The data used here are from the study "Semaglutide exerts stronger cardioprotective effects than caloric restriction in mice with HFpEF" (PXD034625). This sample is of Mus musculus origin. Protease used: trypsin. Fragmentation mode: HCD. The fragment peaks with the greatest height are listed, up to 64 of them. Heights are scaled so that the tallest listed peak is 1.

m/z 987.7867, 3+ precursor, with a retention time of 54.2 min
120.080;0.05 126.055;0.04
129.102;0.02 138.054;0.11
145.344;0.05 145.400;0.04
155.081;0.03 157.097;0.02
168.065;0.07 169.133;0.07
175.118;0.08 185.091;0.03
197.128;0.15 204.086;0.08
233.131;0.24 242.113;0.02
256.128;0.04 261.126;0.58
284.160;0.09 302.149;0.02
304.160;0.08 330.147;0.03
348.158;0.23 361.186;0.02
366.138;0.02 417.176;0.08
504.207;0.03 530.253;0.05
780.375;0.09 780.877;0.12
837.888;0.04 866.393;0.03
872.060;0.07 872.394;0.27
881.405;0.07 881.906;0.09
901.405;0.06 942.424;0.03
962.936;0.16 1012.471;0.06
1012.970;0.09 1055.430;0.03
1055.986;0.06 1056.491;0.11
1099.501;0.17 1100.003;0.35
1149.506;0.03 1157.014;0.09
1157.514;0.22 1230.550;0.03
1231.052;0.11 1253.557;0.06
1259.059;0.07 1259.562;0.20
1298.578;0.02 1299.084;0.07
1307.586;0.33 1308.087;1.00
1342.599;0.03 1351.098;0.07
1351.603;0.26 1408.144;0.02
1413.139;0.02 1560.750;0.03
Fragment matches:
y1 +R 175.118
y2 +E 304.160
y4 +PE 530.253
y13^2 780.375
y14^2 +D 837.888
y15^2 +S 881.405
y16^2 +Y 962.936
y17^2 +V 1012.471
y18^2 +S 1055.986
y19^2 +S 1099.501
y20^2 +D 1157.014
y21^2 +F 1230.550
y22^2 +G 1259.059
y23^2 +P 1307.586
y23^3 872.060
y24^2 +S 1351.098
b2 +M[Oxidation]L 261.126
b3 +S 348.158
y15-H2O^2 872.394
y23-H2O^2 1298.578
y23-NH3^2 1299.084
y24-NH3^2 1342.599
b2-CH4SO 197.128
b3-CH4SO 284.160
b3-H2O 330.147
a2 233.131
int(PG) 155.081
int(SP-CO) 157.097
int(SP) 185.091
int(SPG) 242.113
int(PGF) 302.149
int(PGFD) 417.176
int(PGFDS) 504.207
immonium F 120.080
y13^2 isotope 780.877
y15^2 isotope 881.906
y17^2 isotope 1012.970
y18^2 isotope 1056.491
y19^2 isotope 1100.003
y20^2 isotope 1157.514
y22^2 isotope 1259.562
y23^2 isotope 1308.087
Putative peptide: M[Oxidation]LSPGFDSSVYSDLC[Carbamidomethyl]EATEAVRPEER [good, 90%]
Elemental formula: C124H193N33O47S2
Mass error: +7.2 ppm
Matched intensity: 82%
Bond coverage: 15 of 25
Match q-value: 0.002
Source protein: ADAMTS-like protein 2 (Adamtsl2, Q7TSK7)
Protein positions: 658-683